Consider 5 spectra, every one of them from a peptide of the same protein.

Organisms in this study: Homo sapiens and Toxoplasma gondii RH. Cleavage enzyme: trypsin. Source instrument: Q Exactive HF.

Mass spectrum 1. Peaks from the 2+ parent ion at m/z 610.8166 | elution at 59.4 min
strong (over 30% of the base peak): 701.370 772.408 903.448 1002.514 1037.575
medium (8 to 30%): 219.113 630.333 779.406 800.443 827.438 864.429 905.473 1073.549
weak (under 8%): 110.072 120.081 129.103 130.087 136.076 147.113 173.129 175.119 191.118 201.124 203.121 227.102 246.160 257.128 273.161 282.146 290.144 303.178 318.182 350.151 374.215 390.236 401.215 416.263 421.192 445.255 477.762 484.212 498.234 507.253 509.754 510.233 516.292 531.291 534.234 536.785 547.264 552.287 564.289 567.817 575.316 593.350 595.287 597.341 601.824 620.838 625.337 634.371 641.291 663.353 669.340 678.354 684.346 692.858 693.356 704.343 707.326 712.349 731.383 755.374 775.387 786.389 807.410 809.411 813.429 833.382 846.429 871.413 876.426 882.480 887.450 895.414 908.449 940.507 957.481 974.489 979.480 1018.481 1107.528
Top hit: FAVMAANAAQAR 99%
What each peak is: immonium F at 120.081, y1 at 175.119, a2 at 191.118, b2 at 219.113, b3 at 318.182, y3 at 374.215, y4 at 445.255, y5 at 516.292, y6 at 630.333, y7-NH3 at 684.346, y7 at 701.370, y8-NH3 at 755.374, y8 at 772.408, y9 at 903.448, y10 at 1002.514, y11 at 1073.549

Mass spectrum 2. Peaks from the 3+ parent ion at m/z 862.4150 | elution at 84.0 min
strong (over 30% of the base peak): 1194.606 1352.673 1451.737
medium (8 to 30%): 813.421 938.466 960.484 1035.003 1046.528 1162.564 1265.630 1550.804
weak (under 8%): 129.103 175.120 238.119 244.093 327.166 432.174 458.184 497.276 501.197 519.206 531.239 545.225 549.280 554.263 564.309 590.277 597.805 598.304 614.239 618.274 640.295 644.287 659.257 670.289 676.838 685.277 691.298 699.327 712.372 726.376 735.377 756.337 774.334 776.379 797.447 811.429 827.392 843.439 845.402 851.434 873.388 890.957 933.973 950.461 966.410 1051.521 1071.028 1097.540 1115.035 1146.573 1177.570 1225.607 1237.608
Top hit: SSSPSASDSSAAVVSAPHFTLTGHER 99%
What each peak is: y1 at 175.120, b3-H2O at 244.093, internal-PSASD at 458.184, y9++ at 549.280, y10++ at 597.805, y12++ at 676.838, y6 at 712.372, y13++ at 726.376, y15++ at 811.429, y7 at 813.421, y18++ at 933.973, y8 at 960.484, y20++ at 1035.003, y9 at 1097.540, y23++ at 1162.564, y10-NH3 at 1177.570, y10 at 1194.606, y11 at 1265.630, y12 at 1352.673, y13 at 1451.737, y14 at 1550.804

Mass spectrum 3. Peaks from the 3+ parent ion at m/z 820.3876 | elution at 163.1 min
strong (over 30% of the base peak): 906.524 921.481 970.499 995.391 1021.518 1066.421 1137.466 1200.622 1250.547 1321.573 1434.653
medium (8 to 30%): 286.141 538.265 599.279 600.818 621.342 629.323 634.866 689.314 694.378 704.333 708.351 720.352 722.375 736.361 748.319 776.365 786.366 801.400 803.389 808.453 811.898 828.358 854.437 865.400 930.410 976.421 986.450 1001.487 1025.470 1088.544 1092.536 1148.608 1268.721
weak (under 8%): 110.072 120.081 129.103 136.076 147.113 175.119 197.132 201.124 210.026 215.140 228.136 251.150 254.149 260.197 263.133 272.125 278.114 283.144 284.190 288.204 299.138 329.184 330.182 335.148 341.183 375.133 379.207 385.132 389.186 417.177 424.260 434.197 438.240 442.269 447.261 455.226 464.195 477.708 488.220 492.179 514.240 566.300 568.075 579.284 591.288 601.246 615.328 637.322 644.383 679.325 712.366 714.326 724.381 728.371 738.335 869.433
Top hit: LGDMALETGHLALAASC[Carbamidomethyl]FHEC[Carbamidomethyl]R 90%
What each peak is: immonium H at 110.072, immonium F at 120.081, y1 at 175.119, b3 at 286.141, y2 at 335.148, internal-GDMA at 375.133, internal-GHLA at 379.207, a4 at 389.186, b4 at 417.177, y3 at 464.195, b5 at 488.220, y4 at 601.246, y5 at 748.319, y13++ at 786.366, y15++ at 865.400, y17++ at 986.450, y7 at 995.391, b10 at 1025.470, y8 at 1066.421, y9 at 1137.466, y10 at 1250.547, y11 at 1321.573, y12 at 1434.653

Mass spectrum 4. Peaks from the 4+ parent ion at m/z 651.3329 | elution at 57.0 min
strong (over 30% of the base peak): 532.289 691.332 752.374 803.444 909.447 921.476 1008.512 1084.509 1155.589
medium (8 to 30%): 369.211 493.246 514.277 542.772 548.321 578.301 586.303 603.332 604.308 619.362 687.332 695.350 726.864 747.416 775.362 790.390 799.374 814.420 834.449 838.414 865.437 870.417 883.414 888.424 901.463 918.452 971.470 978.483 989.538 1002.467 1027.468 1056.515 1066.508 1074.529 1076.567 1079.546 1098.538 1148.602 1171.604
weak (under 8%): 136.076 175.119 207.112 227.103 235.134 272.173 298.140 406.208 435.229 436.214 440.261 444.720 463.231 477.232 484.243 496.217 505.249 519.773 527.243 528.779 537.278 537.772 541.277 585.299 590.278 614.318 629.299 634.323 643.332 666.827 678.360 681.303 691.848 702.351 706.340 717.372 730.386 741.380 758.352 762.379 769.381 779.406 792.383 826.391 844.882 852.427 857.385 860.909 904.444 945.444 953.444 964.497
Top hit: LPHSHAASSPVAPEAAASSSQAPLYR 99%
What each peak is: immonium Y at 136.076, y1 at 175.119, internal-APE at 298.140, b4 at 435.229, b9++ at 444.720, b10-H2O++ at 484.243, b10++ at 493.246, internal-PEAAAS at 527.243, b11++ at 542.772, y4 at 548.321, b12++ at 578.301, y5 at 619.362, b6 at 643.332, y13-H2O++ at 666.827, b15++ at 726.864, y6-NH3 at 730.386, y6 at 747.416, y23+++ at 752.374, b16++ at 762.379, y7 at 834.449, b9-H2O at 870.417, b9 at 888.424, y18++ at 901.463, y8-NH3 at 904.444, y8 at 921.476, y9 at 1008.512, y10 at 1079.546, b12 at 1155.589

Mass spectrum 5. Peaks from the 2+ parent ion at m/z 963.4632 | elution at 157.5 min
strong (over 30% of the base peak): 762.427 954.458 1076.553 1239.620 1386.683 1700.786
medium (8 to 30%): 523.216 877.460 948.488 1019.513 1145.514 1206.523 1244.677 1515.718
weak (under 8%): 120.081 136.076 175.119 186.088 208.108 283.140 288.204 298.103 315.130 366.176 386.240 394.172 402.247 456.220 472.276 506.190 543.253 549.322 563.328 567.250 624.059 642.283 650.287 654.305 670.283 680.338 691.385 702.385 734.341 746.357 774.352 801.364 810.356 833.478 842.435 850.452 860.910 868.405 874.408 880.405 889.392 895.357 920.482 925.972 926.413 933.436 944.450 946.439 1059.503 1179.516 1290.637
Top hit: QPGQEFYGAADAGAQFLR 99%
What each peak is: immonium F at 120.081, immonium Y at 136.076, y1 at 175.119, internal-GQ at 186.088, b2-H2O at 208.108, b3 at 283.140, y2 at 288.204, internal-GQE at 315.130, b4-NH3 at 394.172, b5-NH3 at 523.216, y4 at 563.328, b6-NH3 at 670.283, y6 at 691.385, y7 at 762.427, y8 at 877.460, b8-H2O at 889.392, y9 at 948.488, parent-H2O++ at 954.458, y10 at 1019.513, y11-NH3 at 1059.503, y11 at 1076.553, y12 at 1239.620, y13 at 1386.683, y14 at 1515.718, y16 at 1700.786

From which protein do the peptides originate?
Beta'-coat protein (BN1205_062230, V5B518, Toxoplasma gondii).

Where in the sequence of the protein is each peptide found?
SSSPSASDSSAAVVSAPHFTLTGHER (177-202), FAVMAANAAQAR (543-554), LGDMALETGHLALAASCFHECR (735-756), LPHSHAASSPVAPEAAASSSQAPLYR (995-1020), QPGQEFYGAADAGAQFLR (1210-1227).

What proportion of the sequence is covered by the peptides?
104 of the 1256 residues, or 8%.